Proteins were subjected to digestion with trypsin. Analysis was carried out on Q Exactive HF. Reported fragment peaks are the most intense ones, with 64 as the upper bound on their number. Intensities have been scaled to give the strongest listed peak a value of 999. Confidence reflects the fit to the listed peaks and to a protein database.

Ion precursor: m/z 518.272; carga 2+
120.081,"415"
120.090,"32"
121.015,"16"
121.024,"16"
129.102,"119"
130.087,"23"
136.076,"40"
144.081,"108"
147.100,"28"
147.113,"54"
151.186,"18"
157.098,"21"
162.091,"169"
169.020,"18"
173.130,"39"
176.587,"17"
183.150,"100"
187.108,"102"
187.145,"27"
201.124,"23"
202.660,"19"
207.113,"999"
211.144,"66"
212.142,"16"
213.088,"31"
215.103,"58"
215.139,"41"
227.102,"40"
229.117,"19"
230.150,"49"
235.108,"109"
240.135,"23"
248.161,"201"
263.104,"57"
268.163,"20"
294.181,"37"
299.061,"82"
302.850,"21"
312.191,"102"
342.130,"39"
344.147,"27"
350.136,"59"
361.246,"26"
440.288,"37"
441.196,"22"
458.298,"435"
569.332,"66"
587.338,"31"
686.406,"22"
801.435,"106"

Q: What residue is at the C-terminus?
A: Lysine (K).

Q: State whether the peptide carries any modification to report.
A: Modifications to report: none.

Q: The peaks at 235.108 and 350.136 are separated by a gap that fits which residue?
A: The gap equals 115.028 and corresponds to aspartate (D), which has a residue mass of 115.027.

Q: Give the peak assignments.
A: 147.113 -> y1 +K, 248.161 -> y2 +T, 361.246 -> y3 +L, 458.298 -> y4 +P, 587.338 -> y5 +E, 686.406 -> y6 +V, 801.435 -> y7 +D, 235.108 -> b2 +SF, 350.136 -> b3 +D, 129.102 -> y1-18, 130.087 -> y1-17, 230.150 -> y2-18, 440.288 -> y4-18, 569.332 -> y5-18, 207.113 -> a2, 183.150 -> int. PL-28, 187.108 -> int. DV-28, 187.145 -> int. LT-28, 201.124 -> int. VE-28, 211.144 -> int. PL, 215.103 -> int. DV, 215.139 -> int. LT, 227.102 -> int. EP, 229.117 -> int. VE, 263.104 -> int. FD, 294.181 -> int. PLT-18, 312.191 -> int. PLT, 344.147 -> int. DVE, 441.196 -> int. DVEP, 120.081 -> F immonium

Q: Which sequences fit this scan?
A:
1. SFDVEPLTK | 99%

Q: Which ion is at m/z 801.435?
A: Ion y7 is the peak at m/z 801.435: the last 7 residues (DVEPLTK), charge 1+.

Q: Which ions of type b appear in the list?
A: b2 and b3.

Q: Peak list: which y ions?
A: y1, y2, y3, y4, y5, y6 and y7.